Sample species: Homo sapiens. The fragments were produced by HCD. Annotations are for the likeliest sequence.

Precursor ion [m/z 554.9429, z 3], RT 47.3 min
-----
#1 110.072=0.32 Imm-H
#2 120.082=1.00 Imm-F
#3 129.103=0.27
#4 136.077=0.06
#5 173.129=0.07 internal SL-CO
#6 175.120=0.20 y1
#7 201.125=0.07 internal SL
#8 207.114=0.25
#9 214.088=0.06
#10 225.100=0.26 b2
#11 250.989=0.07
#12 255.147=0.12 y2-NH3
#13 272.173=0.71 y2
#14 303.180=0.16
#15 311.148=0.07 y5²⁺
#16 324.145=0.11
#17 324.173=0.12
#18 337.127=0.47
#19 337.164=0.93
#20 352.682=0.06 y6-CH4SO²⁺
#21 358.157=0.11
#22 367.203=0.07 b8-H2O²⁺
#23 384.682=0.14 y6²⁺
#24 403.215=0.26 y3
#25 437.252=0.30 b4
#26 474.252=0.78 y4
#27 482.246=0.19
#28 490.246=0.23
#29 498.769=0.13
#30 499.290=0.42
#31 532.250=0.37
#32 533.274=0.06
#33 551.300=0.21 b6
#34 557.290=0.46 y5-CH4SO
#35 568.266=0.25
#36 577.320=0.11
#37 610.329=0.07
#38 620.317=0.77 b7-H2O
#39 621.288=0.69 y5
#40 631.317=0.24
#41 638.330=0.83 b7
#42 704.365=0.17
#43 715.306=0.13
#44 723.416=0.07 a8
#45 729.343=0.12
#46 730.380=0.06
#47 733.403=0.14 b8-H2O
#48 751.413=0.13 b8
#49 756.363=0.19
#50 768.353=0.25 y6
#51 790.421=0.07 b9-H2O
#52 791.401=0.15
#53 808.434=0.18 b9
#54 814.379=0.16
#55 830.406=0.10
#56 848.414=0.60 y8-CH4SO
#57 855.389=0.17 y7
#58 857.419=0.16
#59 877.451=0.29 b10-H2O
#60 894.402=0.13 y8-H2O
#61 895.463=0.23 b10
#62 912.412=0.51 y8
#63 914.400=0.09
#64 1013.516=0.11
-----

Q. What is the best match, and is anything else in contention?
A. HSVIGGSLGSFM(ox)AMPR 0.98

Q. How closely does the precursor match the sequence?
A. That is an error of +3.1 ppm, since the calculated m/z is 554.9412.

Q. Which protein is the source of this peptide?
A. Cyclin-dependent kinase 17 (CDK17, Q00537), residues 74 to 89.